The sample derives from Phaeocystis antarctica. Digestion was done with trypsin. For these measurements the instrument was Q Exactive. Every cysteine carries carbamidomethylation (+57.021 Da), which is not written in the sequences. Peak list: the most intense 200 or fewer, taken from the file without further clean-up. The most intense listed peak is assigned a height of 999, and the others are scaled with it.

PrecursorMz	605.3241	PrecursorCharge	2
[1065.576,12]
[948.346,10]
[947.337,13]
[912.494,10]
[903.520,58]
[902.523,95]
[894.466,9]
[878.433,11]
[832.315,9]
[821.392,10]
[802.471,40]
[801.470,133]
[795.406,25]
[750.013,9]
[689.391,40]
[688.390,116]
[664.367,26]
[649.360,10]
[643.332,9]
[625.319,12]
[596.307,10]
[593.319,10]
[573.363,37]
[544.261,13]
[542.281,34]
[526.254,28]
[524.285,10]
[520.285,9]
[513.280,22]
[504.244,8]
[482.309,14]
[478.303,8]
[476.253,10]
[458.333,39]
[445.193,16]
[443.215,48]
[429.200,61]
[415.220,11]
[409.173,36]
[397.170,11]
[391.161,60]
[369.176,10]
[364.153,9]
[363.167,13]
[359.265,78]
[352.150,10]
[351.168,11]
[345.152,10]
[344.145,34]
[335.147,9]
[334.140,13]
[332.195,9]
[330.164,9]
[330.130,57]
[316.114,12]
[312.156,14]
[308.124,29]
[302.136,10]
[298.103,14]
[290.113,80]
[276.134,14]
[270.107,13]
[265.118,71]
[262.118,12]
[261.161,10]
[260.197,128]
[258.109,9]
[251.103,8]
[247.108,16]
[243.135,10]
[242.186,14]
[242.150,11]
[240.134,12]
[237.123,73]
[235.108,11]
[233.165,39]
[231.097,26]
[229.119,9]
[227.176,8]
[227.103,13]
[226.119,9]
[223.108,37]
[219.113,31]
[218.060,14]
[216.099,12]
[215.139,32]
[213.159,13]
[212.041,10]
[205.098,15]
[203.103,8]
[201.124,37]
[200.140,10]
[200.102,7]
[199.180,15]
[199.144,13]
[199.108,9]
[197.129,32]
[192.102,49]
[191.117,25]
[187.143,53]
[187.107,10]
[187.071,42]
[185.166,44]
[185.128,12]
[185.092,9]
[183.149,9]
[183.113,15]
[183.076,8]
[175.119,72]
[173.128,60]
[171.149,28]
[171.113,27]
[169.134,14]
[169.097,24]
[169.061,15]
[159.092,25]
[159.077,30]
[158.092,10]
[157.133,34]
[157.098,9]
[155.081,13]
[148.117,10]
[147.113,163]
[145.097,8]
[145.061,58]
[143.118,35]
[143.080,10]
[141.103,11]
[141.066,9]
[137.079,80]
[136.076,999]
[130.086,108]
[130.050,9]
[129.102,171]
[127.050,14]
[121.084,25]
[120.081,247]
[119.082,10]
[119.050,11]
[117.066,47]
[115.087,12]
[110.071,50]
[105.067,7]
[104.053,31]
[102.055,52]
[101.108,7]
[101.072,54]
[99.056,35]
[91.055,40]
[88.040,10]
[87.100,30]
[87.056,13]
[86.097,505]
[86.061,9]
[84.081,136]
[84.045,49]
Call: GSYTIDDVVLK 99%
Chemical formula: C54H88N12O19
Calculated monoisotopic mass: 1208.6289 Da
Intensity explained: 67%
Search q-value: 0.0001
Organism: Phaeocystis antarctica
Order not shown by the fragments: G1-S2
Labelled peaks: 84.081 -> imm(K-NH3), 86.097 -> imm(L/I), 87.100 -> imm(L/I) M+1, 88.040 -> imm(D), 101.108 -> imm(K), 117.066 -> a2, 127.050 -> b2-H2O, 129.102 -> y1-H2O, 130.086 -> y1-NH3, 136.076 -> imm(Y), 137.079 -> imm(Y) M+1, 145.061 -> b2, 147.113 -> y1, 148.117 -> y1 M+1, 171.149 -> internal-VV-CO, 185.166 -> internal-VL-CO, 187.143 -> internal-TI-CO, 197.129 -> internal-TI-H2O, 199.144 -> internal-VV, 201.124 -> internal-ID-CO, 213.159 -> internal-VL, 215.139 -> internal-TI, 223.108 -> internal-SY-CO, 229.119 -> internal-ID, 237.123 -> internal-YT-CO, 242.186 -> y2-H2O, 247.108 -> internal-YT-H2O, 251.103 -> internal-SY, 260.197 -> y2, 265.118 -> internal-YT, 290.113 -> b3-H2O, 308.124 -> b3, 312.156 -> internal-TID-H2O, 330.130 -> internal-DDV, 330.164 -> internal-TID, 334.140 -> internal-SYT-H2O, 344.145 -> internal-IDD, 352.150 -> internal-SYT, 359.265 -> y3, 391.161 -> b4-H2O, 409.173 -> b4, 429.200 -> internal-DDVV, 443.215 -> internal-IDDV, 445.193 -> internal-TIDD, 458.333 -> y4, 504.244 -> b5-H2O, 524.285 -> y9-H2O^2, 573.363 -> y5, 688.390 -> y6, 689.391 -> y6 M+1, 801.470 -> y7, 802.471 -> y7 M+1, 902.523 -> y8, 903.520 -> y8 M+1, 1065.576 -> y9